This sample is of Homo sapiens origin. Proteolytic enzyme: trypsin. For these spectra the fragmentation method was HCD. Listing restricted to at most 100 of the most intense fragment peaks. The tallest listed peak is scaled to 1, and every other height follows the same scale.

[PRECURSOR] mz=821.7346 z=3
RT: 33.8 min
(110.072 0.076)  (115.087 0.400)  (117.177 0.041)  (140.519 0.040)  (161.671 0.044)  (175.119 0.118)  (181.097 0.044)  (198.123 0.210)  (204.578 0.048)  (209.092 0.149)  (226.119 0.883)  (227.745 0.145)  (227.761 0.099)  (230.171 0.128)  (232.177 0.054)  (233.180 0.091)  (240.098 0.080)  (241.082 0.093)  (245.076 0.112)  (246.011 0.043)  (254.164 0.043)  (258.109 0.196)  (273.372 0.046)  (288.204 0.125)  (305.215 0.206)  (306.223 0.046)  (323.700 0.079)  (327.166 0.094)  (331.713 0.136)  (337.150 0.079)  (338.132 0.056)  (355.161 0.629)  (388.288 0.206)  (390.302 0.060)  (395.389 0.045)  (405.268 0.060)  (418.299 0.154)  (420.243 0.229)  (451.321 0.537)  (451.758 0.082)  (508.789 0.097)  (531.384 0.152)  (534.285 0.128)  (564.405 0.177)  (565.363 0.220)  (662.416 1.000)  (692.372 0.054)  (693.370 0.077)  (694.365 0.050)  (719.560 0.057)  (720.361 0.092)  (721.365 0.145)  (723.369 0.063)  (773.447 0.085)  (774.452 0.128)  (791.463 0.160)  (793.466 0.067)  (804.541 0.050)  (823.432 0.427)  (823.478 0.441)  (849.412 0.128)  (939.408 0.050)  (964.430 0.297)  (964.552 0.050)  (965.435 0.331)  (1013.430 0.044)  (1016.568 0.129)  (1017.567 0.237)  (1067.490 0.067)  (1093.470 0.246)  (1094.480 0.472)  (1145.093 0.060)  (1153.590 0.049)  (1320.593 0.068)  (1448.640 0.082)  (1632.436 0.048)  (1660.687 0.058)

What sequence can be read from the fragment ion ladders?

Neutral mass 2462.182 Da (precursor m/z 821.7346, 3+).

y ions, from the C-terminus, starting at water plus a proton (19.018):
y1 451.321: +432.303 = K(+304.21)
y2 565.363: +114.042 = N
y3 662.416: +97.053 = P
y4 791.463: +129.047 = E
y6 1016.568: +225.105 = tentatively P + Q, order unknown
Final y -> MH+: 1446.62 = a gap, left open

In the b series, reading runs from the N-terminus and begins at a proton (1.007):
b1 420.243: +419.236 = D with the terminal +304.21
b2 534.285: +114.042 = N
b3 720.361: +186.076 = W
b4 849.412: +129.051 = E
b5 964.430: +115.018 = D
b6 1093.470: +129.040 = E

Across the two ladders, b 1093.470 to the complement of y 1016.568: 354.16 = a gap, left open

Partial sequence: [TMTpro]-DNWEDE[354.16 Da][225.105 Da]EPNK[TMTpro].

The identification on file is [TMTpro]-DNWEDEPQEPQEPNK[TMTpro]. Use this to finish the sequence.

- PQE: calculated 354.154, observed 354.16
- PQ: calculated 225.111, observed 225.105
Its calculated mass is 2462.185 Da, and the precursor gives 2462.182.

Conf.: 99%
Peak identities: 451.32 y1 +K[TMTpro]; 565.36 y2 +N; 662.42 y3 +P; 331.71 y3²⁺; 791.46 y4 +E; 1016.57 y6 +PQ; 508.79 y6²⁺; 420.24 b1 +[TMTpro]-D; 534.29 b2 +N; 720.36 b3 +W; 849.41 b4 +E; 964.43 b5 +D; 1093.47 b6 +E; 773.45 y4-H2O; 692.37 a3; 337.15 int EPQ-H2O; 355.16 int EPQ; 305.22 whole tag; 965.44 b5+i